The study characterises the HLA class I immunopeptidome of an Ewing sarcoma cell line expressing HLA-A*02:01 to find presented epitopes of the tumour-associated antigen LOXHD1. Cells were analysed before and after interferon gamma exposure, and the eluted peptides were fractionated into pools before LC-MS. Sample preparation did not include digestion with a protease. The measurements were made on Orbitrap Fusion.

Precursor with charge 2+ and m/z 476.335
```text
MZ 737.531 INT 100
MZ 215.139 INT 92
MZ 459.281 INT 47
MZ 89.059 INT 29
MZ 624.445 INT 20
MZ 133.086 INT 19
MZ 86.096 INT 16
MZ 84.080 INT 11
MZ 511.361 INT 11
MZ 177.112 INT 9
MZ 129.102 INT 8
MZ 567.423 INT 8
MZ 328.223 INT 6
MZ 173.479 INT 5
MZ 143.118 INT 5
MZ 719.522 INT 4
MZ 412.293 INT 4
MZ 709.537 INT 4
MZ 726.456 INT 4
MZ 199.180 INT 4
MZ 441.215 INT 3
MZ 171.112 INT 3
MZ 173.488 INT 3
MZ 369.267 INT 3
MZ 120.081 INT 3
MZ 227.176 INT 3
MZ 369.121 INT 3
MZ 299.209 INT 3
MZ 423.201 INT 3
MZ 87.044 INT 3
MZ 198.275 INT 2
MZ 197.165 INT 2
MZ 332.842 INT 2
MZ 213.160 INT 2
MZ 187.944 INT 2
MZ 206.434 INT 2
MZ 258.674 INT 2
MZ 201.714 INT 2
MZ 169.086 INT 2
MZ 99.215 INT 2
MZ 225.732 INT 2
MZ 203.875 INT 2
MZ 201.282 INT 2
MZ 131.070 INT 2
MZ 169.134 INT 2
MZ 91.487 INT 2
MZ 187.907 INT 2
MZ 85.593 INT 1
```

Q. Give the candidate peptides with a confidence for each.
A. GLKVLLLPV, probability 98%

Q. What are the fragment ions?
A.
215.139 → y2
328.223 → y3
171.112 → b2
299.209 → b3
511.361 → b5
624.445 → b6
737.531 → b7
369.267 → b7 2+
719.522 → b7-H2O
143.118 → a2
709.537 → a7
199.180 → internal LL-CO
213.160 → internal VL
227.176 → internal LL
84.080 → Imm-K-NH3
86.096 → Imm-L/I

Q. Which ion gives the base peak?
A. For m/z 737.531, the assignment is b7: the first 7 residues (GLKVLLL), charge 1+.

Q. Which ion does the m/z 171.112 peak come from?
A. The ion at m/z 171.112 is b2, corresponding to the first 2 residues (GL), charge 1+.

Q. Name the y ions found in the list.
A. y2 and y3.